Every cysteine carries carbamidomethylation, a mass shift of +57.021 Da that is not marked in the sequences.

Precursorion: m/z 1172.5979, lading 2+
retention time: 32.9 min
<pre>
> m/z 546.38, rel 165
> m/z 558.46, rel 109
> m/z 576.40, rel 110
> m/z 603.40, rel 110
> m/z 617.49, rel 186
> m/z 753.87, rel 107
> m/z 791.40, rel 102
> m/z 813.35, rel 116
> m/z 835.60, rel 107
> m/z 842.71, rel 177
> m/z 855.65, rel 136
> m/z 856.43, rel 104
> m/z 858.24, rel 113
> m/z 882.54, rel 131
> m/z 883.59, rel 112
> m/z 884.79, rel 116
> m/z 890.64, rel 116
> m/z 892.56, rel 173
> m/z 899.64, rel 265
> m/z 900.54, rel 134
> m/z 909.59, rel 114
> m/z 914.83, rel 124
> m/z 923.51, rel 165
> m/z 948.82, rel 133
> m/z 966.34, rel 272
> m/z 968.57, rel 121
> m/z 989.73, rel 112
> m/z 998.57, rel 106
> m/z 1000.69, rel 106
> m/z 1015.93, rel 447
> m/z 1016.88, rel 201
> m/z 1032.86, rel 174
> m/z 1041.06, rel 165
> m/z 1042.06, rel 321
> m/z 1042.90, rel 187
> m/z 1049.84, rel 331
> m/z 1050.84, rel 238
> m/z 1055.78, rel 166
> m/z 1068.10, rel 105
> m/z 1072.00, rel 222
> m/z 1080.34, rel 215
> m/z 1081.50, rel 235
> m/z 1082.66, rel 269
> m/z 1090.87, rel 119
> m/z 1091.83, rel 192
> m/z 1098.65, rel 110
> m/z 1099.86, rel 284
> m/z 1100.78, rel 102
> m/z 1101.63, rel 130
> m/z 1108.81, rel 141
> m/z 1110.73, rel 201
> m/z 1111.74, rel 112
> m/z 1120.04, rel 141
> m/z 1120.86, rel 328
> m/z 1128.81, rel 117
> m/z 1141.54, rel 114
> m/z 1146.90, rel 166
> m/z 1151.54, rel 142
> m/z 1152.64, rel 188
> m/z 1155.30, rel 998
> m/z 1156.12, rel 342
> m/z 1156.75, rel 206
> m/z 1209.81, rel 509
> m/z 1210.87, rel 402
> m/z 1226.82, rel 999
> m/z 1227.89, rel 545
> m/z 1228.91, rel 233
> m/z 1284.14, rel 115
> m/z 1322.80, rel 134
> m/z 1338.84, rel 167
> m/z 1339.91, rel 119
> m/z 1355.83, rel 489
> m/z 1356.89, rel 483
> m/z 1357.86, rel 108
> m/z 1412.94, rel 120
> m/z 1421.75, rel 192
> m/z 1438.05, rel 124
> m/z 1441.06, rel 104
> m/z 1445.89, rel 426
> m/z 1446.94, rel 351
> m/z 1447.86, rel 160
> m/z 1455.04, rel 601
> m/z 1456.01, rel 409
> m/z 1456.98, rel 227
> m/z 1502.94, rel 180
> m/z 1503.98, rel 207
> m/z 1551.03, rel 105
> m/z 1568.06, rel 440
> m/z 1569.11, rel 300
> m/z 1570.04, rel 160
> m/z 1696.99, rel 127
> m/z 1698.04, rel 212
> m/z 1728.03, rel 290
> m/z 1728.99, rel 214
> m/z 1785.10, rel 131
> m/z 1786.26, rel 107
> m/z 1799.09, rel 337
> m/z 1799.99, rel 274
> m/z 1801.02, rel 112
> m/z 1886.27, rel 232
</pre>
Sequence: GQEVSFEIVEGNRGPQASNVVK - 99%
Mods: none; Error: -0.3 ppm; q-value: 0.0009; Protein: Cold shock protein CspD (cspD, P51777); Organism: Bacillus subtilis; Order not shown by the fragments: G1-Q2, S5-F6, G11-N12, P15-Q16, S18-K22
What each peak is: 546.38 y5; 617.49 y6; 842.71 y8; 890.64 b8; 899.64 y9; 900.54 y9 13C; 966.34 y18(2+); 989.73 b9; 1015.93 y19(2+); 1055.78 y10; 1080.34 y20(2+); 1101.63 b10-17; 1209.81 y12-17; 1210.87 y12-17 13C; 1226.82 y12; 1227.89 y12 13C; 1338.84 y13-17; 1339.91 y13-17 13C; 1355.83 y13; 1356.89 y13 13C; 1445.89 b13; 1446.94 b13 13C; 1455.04 y14; 1456.01 y14 13C; 1502.94 b14; 1503.98 b14 13C; 1551.03 y15-17; 1568.06 y15; 1569.11 y15 13C; 1696.99 y16; 1728.03 b16; 1728.99 b16 13C; 1799.09 b17; 1799.99 b17 13C

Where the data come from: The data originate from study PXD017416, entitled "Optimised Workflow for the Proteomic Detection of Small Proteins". The specimen is from Bacillus subtilis subsp. subtilis str. 168. Recorded for this sample: strain: 168 trp+; material: cells (intracellular proteins); extract: Lys-C digest; method: LTQ Orbitrap Elite, CID. Fragmentation: CID. MS2 resolution: low (0.5 m/z tolerance).